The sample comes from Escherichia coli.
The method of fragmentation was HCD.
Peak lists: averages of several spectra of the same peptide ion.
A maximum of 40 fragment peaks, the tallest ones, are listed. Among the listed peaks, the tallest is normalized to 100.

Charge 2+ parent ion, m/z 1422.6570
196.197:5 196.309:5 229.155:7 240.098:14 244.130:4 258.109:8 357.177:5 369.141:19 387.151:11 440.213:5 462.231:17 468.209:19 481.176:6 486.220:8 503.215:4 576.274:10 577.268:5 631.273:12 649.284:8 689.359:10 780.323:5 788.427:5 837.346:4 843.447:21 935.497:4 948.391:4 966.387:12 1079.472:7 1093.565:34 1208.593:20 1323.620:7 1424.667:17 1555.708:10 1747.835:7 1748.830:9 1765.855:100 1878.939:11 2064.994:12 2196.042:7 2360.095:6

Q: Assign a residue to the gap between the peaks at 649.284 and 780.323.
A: The separation is 131.039, consistent with methionine (M) at residue mass 131.040.

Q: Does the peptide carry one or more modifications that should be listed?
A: Yes. Reportable: deamidation on N15.

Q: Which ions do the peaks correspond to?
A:
462.23: y4
576.27: y5
689.36: y6
788.43: y7
935.50: y8
1093.57: y10
1208.59: y11
1323.62: y12
1424.67: y13
1555.71: y14
1765.86: y16
1878.94: y17
2064.99: y19
2196.04: y20
258.11: b2
387.15: b3
486.22: b4
649.28: b5
780.32: b6
837.35: b7
966.39: b8
1079.47: b9
1747.84: y16-H2O
1748.83: y16-NH3
240.10: b2-H2O
369.14: b3-H2O
468.21: b4-H2O
631.27: b5-H2O
357.18: int QEV
481.18: int YMGE
577.27: y5 M+1

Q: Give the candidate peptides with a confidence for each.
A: EQEVYMGEIPLMTDN[+0.9840]GTFVINGTER, 99%

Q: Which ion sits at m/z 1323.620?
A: At m/z 1323.620: y12, corresponding to the last 12 residues (DNGTFVINGTER), charge 1+.

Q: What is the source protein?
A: DNA-directed RNA polymerase subunit beta (rpoB, P0A8V2), residues 119 to 143.

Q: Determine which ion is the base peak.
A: Peak m/z 1765.855 -> y16: the last 16 residues (PLMTDNGTFVINGTER), charge 1+.